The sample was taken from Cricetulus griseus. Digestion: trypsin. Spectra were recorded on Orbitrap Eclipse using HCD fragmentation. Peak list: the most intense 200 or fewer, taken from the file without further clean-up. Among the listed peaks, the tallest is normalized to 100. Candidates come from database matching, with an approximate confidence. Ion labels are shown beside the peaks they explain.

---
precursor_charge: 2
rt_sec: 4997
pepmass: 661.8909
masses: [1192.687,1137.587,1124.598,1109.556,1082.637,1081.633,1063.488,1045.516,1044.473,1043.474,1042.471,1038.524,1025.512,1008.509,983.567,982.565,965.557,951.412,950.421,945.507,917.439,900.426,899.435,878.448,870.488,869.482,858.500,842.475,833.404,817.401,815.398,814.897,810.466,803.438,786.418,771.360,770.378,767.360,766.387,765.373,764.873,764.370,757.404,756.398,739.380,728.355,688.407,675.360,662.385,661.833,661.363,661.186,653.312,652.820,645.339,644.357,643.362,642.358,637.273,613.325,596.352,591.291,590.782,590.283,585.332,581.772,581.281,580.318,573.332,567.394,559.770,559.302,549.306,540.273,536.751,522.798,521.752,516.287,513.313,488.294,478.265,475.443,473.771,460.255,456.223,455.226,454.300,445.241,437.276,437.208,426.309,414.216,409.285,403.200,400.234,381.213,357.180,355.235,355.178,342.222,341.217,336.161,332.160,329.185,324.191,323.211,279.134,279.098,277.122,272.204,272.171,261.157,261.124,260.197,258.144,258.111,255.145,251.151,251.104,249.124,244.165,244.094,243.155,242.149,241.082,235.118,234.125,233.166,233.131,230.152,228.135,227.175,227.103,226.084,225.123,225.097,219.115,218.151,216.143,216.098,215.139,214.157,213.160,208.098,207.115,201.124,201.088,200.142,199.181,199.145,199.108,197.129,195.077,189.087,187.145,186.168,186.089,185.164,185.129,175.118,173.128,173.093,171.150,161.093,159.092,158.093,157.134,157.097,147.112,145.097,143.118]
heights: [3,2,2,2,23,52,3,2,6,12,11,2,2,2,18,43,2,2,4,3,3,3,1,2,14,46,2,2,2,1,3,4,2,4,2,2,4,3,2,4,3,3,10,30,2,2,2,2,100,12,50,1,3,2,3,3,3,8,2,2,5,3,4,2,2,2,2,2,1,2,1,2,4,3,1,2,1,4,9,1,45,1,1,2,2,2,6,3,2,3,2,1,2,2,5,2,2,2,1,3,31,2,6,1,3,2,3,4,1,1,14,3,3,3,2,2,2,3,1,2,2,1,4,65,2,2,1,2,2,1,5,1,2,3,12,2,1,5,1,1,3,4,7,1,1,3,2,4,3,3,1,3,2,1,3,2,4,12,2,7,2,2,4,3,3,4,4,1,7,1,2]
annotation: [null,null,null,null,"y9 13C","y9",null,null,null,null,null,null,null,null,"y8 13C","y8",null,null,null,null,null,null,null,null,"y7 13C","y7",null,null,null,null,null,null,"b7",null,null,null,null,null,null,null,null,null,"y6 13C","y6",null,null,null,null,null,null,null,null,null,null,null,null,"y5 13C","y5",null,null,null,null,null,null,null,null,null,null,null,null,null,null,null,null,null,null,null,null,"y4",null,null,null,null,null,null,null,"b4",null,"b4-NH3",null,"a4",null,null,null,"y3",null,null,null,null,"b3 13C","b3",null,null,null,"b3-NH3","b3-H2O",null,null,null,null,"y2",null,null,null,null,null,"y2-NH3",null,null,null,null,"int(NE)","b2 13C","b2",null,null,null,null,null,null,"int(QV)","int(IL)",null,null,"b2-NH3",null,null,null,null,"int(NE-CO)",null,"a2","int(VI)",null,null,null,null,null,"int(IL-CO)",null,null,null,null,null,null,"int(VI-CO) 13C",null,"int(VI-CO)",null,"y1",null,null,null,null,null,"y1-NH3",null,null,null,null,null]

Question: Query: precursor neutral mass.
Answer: 1321.767 Da. Working: subtract the proton mass 1.00728 from the m/z, then multiply by 2.

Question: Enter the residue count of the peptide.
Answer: Number of residues: 11.

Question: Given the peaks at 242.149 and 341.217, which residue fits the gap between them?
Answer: gap=99.068; residue=valine (V); residue mass=99.068

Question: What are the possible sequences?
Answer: LQVILNEIQPR
Assignment confidence: confident